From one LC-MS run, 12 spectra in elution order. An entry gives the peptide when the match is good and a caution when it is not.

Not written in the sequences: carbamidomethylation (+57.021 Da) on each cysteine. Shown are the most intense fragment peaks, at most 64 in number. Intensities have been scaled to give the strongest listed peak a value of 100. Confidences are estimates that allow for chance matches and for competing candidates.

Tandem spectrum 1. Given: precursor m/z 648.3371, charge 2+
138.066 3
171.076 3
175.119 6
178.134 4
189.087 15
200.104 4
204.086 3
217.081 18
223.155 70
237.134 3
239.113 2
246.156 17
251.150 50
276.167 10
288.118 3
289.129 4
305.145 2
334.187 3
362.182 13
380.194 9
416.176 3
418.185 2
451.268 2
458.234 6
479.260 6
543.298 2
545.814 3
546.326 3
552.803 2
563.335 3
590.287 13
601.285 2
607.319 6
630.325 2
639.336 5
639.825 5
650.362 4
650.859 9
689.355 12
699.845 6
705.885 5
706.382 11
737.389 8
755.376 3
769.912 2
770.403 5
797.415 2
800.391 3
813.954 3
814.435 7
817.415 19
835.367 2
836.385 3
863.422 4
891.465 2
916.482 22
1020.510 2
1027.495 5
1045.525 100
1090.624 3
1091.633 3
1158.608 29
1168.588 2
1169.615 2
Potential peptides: {"HIEVQVGQETR": 0.99}
Molecular formula: C54H90N18O19 | Matched intensity: 68% | Cleavages seen: 9 of 10 | Residues the ladder does not order: G7-Q8
Fragment matches:
1045.53: y9
223.16: a2
251.15: b2
1158.61: y10
916.48: y8
817.42: y7
362.18: b3-H2O
590.29: y5
689.36: y6
706.38: b6
276.17: y2
380.19: b3
175.12: y1
479.26: b4
607.32: b5
639.83: parent-NH3 2+
639.34: parent-H2O 2+
416.18: internal GQET
800.39: y7-NH3
1020.51: b9
451.27: a4
891.47: b8

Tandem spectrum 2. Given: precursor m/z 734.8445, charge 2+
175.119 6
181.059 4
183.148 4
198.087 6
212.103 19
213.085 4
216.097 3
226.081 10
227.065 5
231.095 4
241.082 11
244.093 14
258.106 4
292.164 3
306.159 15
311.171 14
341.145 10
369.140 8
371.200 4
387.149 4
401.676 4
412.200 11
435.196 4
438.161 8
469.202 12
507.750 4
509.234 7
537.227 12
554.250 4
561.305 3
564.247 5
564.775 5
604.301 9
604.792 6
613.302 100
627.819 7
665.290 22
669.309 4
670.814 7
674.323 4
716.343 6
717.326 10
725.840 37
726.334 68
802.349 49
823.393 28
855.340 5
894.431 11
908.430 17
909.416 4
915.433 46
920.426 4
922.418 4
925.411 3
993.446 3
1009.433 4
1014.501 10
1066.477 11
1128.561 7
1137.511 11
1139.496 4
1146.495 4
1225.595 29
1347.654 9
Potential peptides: {"QDPNVLHTEEMR": 0.99}
Molecular formula: C60H97N19O22S | Matched intensity: 70% | Cleavages seen: 11 of 11 | Residues the ladder does not order: none
Fragment matches:
613.30: y10 2+
726.33: parent-NH3 2+
802.35: y6
915.43: y7
725.84: parent-H2O 2+
1225.60: y10
665.29: y5
212.10: internal PN
306.16: y2
311.17: internal PNV
244.09: b2
537.23: b5-NH3
1014.50: y8
226.08: b2-H2O
341.15: b3
604.30: y10-H2O 2+
438.16: b4-NH3
670.81: y11 2+
509.23: b9-NH3 2+
604.79: y10-NH3 2+
175.12: y1
564.78: y9 2+
564.25: y4
227.07: b2-NH3
507.75: y8 2+
401.68: y6 2+
231.10: internal TE
554.25: b5
435.20: y3
213.09: internal DP
1146.50: b10-NH3
216.10: a2
Probable co-eluting peptide: EEQPGADQPLAGDAPPEEHSK, charge 3, m/z 734.67; its peaks: y3 371.20, b3 387.15, y7 823.39, b8 855.34, y8 894.43, y10 1066.48, y11 1137.51, y13 1347.65

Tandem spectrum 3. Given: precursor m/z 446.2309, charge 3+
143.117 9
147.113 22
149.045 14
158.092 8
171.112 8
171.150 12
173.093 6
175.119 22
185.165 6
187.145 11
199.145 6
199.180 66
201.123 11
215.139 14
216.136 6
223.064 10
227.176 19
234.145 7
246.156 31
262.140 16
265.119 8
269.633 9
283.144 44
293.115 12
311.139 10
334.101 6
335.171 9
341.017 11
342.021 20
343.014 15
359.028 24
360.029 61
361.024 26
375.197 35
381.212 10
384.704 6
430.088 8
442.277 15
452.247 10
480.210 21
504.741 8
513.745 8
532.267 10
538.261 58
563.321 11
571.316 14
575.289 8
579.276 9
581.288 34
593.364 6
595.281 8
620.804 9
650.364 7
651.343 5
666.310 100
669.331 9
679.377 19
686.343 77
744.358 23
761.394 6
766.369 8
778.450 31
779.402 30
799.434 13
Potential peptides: {"RLTAEDLYEAR": 0.99}
Molecular formula: C57H93N17O20 | Matched intensity: 25% | Cleavages seen: 7 of 10 | Residues the ladder does not order: R1-A4
Fragment matches:
686.34: b6
538.26: y4
375.20: y3
246.16: y2
175.12: y1
442.28: b4
571.32: b5
799.43: b7
269.63: y4 2+
158.09: y1-NH3
766.37: y6
651.34: y5

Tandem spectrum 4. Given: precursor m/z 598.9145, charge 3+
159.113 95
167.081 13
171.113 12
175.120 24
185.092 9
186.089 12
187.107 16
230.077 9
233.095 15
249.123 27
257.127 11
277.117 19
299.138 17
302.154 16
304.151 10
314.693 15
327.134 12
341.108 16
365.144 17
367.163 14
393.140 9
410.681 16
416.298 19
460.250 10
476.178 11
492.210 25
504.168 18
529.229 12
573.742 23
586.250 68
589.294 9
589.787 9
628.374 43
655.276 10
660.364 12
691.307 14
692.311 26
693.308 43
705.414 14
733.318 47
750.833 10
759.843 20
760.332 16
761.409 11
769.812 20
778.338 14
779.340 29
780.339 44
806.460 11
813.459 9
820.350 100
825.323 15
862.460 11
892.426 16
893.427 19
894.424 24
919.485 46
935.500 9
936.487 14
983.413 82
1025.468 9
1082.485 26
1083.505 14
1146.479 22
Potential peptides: {"GAQGGDYYYSFGGCHR": 0.99}
Molecular formula: C78H103N23O25S | Matched intensity: 36% | Cleavages seen: 9 of 15 | Residues the ladder does not order: G1-Q3, G4-D6, G13-H15
Fragment matches:
820.35: y7
983.41: y8
586.25: y5
733.32: y6
492.21: y8 2+
175.12: y1
573.74: y9 2+
1146.48: y9
769.81: y13 2+
410.68: y7 2+
825.32: y14-NH3 2+
367.16: y6 2+
529.23: y4
257.13: b3
655.28: y10 2+
230.08: internal GGD
393.14: internal GGDY
Probable co-eluting peptide: FEGTTSLGEVR, charge 2, m/z 598.30; its peaks: b2 277.12, y4 460.25, y6 660.36, y8 862.46, y9 919.49

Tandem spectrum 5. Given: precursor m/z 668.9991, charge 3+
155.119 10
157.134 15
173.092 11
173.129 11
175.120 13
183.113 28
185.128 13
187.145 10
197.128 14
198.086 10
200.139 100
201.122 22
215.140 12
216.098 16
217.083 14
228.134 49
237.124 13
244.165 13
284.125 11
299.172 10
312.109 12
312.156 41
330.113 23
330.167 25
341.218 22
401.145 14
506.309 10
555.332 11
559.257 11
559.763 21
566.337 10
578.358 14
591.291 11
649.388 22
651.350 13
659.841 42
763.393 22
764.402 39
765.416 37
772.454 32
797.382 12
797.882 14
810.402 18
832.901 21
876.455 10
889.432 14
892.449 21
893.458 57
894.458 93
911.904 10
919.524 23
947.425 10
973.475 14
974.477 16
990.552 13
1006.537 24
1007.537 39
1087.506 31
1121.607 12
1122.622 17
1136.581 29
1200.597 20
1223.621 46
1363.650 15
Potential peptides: {"NLIATEYLNYEDGKFSK": 0.99}
Molecular formula: C91H137N21O30 | Matched intensity: 25% | Cleavages seen: 9 of 16 | Residues the ladder does not order: N1-L2, T5-E6, E11-D12, G13-K17
Fragment matches:
200.14: a2
228.13: b2
1087.51: y9
341.22: b3
832.90: y14 2+
1200.60: y10
810.40: y7
974.48: y8 isotope
1363.65: y11
797.88: y13 2+ isotope
889.43: y15 2+
973.48: y8
797.38: y13 2+
566.34: y5

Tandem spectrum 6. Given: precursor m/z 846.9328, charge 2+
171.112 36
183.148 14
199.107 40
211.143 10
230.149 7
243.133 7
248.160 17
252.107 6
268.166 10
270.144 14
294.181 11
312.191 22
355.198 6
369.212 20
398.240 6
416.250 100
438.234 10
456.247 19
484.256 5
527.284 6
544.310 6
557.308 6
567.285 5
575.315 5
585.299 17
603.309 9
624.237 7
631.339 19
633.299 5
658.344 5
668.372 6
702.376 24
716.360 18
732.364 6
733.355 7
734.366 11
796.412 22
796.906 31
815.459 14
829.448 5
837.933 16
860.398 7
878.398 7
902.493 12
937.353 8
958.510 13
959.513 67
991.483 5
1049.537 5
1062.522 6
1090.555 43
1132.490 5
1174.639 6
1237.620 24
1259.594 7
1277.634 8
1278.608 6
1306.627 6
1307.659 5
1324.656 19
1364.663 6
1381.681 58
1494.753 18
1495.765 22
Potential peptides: {"TPIGSFMGSLASQPATK": 0.99}
Molecular formula: C74H121N19O24S | Matched intensity: 83% | Cleavages seen: 14 of 16 | Residues the ladder does not order: P14-A15, T16-K17
Fragment matches:
416.25: y4
959.51: y10
1381.68: y14
1090.56: y11
199.11: b2
171.11: a2
1237.62: y12
702.38: y7
312.19: b3
1495.77: y15 isotope
796.41: y16 2+
369.21: b4
631.34: y6
1324.66: y13
456.25: b5
1494.75: y15
585.30: b6-H2O
248.16: y2
837.93: parent-H2O 2+
183.15: internal PI-CO
270.14: internal PAT
815.46: y8
902.49: y9
734.37: b7
294.18: b3-H2O
438.23: b5-H2O
268.17: internal PIG
211.14: internal PI
603.31: b6
1277.63: b13
878.40: b9
1259.59: b13-H2O
230.15: y2-H2O
860.40: b9-H2O
544.31: y5
1306.63: y13-H2O
527.28: y5-NH3
1062.52: b11
398.24: y4-H2O
1364.66: y14-NH3
355.20: internal PIGS
575.32: a6
991.48: b10

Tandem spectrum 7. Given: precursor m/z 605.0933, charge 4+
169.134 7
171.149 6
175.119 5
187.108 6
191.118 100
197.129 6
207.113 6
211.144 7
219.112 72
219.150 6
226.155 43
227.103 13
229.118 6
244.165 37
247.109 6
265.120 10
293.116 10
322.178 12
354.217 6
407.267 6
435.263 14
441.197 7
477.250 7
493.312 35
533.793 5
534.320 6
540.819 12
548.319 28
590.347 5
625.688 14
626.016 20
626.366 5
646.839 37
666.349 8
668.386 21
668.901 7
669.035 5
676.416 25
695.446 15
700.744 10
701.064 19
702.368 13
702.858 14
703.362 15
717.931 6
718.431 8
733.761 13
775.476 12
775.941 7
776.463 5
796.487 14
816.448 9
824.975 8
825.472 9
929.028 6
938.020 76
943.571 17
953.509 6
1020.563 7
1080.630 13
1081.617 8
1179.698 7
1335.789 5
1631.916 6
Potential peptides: {"AFVPKPEVDVGVVHFTPLIQPK": 0.99}
Molecular formula: C116H181N27O29 | Matched intensity: 61% | Cleavages seen: 12 of 21 | Residues the ladder does not order: A1-F2, P4-K5, P6-E7, V8-D9, G11-V12, P17-Q20, P21-K22
Fragment matches:
191.12: a2
938.02: y17 2+
219.11: b2
226.16: y2-H2O
244.17: y2
668.39: y12 2+
943.57: y8
695.45: y6
796.49: y7
625.69: y17 3+
1080.63: y9
227.10: internal PE
733.76: y20 3+
540.82: y9 2+
700.74: y19 3+
816.45: y15-NH3 2+
825.47: y15 2+ isotope
666.35: internal PKPEVD
718.43: y13 2+ isotope
824.98: y15 2+
441.20: internal PEVD
169.13: internal VP-CO
211.14: internal PL
1179.70: y10
229.12: internal EV
1631.92: y15-NH3
929.03: y17-H2O 2+
717.93: y13 2+
197.13: internal VP
354.22: y3-H2O
590.35: y10 2+
1335.79: y12

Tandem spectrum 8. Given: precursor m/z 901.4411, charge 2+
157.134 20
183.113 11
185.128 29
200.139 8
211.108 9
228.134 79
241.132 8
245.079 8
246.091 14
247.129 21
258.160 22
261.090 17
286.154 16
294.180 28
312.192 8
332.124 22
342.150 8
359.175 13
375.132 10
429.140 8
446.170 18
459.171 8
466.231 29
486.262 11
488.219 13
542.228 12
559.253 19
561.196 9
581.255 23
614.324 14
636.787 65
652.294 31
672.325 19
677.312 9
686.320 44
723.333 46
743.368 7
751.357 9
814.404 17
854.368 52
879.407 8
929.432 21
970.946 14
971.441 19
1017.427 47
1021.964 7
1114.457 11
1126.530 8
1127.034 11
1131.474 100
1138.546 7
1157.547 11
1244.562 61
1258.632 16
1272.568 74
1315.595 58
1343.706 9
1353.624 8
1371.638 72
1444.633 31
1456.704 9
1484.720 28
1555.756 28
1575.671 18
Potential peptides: {"SRLEQAEDLDDVIALD": 0.99}
Molecular formula: C75H124N20O31 | Matched intensity: 29% | Cleavages seen: 9 of 15 | Residues the ladder does not order: S1-E4, A6-E7, L9-D10, L15-D16
Fragment matches:
1272.57: b11
1371.64: b12
636.79: b11 2+
686.32: b12 2+
1484.72: b13
1555.76: b14
247.13: y2
929.43: b8
814.40: b7
614.32: b5
1157.55: b10
486.26: b4
677.31: b12-H2O 2+
459.17: internal DLDD
1353.62: b12-H2O
Probable co-eluting peptide: LNMEAINYMAADGDFK, charge 2, m/z 901.90; its peaks: b2 228.13, y2 294.18, b3 359.18, y4 466.23, b4 488.22, b5 559.25, y5 581.26, y6 652.29, y7 723.33, y8 854.37, y9 1017.43, y10 1131.47, y11 1244.56, y12 1315.60, y13 1444.63, y14 1575.67

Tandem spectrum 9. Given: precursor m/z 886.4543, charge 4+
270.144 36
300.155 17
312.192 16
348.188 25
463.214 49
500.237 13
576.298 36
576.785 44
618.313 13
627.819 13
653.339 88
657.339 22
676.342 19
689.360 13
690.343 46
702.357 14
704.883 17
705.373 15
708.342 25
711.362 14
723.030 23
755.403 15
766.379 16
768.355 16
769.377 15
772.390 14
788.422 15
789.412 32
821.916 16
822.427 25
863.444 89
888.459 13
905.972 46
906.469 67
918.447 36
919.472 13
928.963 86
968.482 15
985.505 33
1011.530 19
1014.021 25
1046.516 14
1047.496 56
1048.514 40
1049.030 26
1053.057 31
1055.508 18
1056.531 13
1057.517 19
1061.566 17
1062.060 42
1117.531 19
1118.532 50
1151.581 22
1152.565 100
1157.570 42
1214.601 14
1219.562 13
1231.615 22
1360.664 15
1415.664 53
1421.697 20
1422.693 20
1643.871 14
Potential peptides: {"ESQLAHIKDEPPPLSPAPLTPATPSSLDPFFSR": 0.90}
Molecular formula: C161H248N40O50 | Matched intensity: 46% | Cleavages seen: 9 of 32 | Residues the ladder does not order: E1-E10, P11-S15, P16-A17, P18-T20, P21-T23, S26-L27, P29-R33
Fragment matches:
1152.57: y10
863.44: y7-H2O
653.34: y5
906.47: b17 2+ isotope
905.97: b17 2+
576.79: y10 2+
1062.06: b20 2+ isotope
576.30: b10 2+
270.14: internal TPA
985.51: y19-H2O 2+
1053.06: b20-NH3 2+
1151.58: b10
1231.62: b11-NH3
1422.69: y13 isotope
1421.70: y13
1055.51: y9
1061.57: b20 2+
312.19: internal PLT
768.36: y6
821.92: b15 2+
968.48: y8
702.36: y13-H2O 2+
711.36: y13 2+
500.24: internal PSSLD
618.31: y11-H2O 2+

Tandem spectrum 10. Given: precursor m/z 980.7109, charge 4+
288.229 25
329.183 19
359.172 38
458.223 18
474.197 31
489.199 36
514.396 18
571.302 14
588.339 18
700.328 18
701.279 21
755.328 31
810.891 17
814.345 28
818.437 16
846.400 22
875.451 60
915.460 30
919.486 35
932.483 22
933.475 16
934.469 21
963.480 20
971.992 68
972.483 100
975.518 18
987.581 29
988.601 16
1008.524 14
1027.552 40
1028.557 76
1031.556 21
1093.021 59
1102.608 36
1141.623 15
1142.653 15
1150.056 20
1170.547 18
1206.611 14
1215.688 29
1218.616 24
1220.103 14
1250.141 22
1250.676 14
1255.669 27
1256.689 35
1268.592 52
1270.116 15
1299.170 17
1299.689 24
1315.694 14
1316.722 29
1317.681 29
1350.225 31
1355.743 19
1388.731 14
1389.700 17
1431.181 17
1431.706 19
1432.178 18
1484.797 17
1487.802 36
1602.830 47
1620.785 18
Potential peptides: {"LNTLEPFEDPDLPTNELDESEKEDMVTMVLQEAK": 0.60}
Fragment matches:
1268.59: y22 2+
919.49: y8
329.18: b3
458.22: y4-NH3
588.34: y5
1431.18: y25 2+
818.44: y7
571.30: b5

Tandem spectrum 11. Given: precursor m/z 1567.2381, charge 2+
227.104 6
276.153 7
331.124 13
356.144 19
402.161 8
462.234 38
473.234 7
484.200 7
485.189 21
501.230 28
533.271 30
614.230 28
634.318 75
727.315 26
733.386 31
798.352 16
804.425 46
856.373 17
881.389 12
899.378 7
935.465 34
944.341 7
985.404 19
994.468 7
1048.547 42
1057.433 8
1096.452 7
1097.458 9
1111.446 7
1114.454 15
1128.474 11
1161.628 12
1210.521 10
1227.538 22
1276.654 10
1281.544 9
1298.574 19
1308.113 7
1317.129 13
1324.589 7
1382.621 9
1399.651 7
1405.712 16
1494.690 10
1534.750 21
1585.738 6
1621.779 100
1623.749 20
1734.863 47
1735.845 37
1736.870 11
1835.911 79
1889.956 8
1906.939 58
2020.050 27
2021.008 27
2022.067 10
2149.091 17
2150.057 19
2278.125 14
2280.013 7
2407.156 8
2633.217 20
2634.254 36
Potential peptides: {"AVSNEPEEEELATLSEEDILMAVTAWEK": 0.99}
Molecular formula: C135H213N31O52S | Matched intensity: 76% | Cleavages seen: 21 of 27 | Residues the ladder does not order: A1-E5, P6-E7, E27-K28
Fragment matches:
1621.78: y14
1835.91: y16
634.32: y5
1906.94: y17
1734.86: y15
804.43: y7
1048.55: y9
462.23: y3
935.47: y8
733.39: y6
533.27: y4
501.23: b5
614.23: internal PEEEE
2020.05: y18
727.32: internal PEEEEL
1227.54: b11
1534.75: y13
485.19: internal EPEE
1298.57: b12
356.14: internal EPE
985.40: b9
2149.09: y19
856.37: b8
1405.71: y12
1114.45: b10
2278.13: y20
331.12: internal SNE
1317.13: y23 2+
1161.63: y10
1210.52: b11-NH3
1276.65: y11
1494.69: b14-H2O
1281.54: b12-NH3
2407.16: y21
484.20: b5-NH3
276.15: y2
473.23: a5
1308.11: y23-H2O 2+
1096.45: b10-H2O
227.10: internal EP

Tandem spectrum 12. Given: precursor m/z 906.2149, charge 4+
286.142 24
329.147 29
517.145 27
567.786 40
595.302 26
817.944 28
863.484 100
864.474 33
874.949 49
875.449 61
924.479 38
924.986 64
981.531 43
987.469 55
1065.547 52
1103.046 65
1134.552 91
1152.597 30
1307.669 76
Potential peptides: {"ALLENM(+15.99)EGLFLAVDEIVDGGVILESDPQQVVHR": 0.90}
Molecular formula: C159H257N41O53S | Matched intensity: 79% | Cleavages seen: 9 of 32 | Residues the ladder does not order: A1-L9, L11-A12, D14-I16, D18-I22, L23-E24, S25-D26, P27-R33
Fragment matches:
863.48: y7
1134.55: b10
1307.67: y11
1103.05: y20 2+
924.99: y17 2+ isotope
875.45: y16 2+ isotope
987.47: b9
1065.55: y9
874.95: y16 2+
924.48: y17 2+
1152.60: y21 2+
329.15: internal VDGG
286.14: internal AVD

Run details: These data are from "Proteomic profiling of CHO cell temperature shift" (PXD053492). Species of origin: Cricetulus griseus. The sample: strain: CHO-K1 (monoclonal antibody producing); material: cells; medium: SFM-II; treatment: 37 °C (no shift). Peptides were generated by digestion with trypsin. MS2 spectra: HCD, acquired on Orbitrap Eclipse.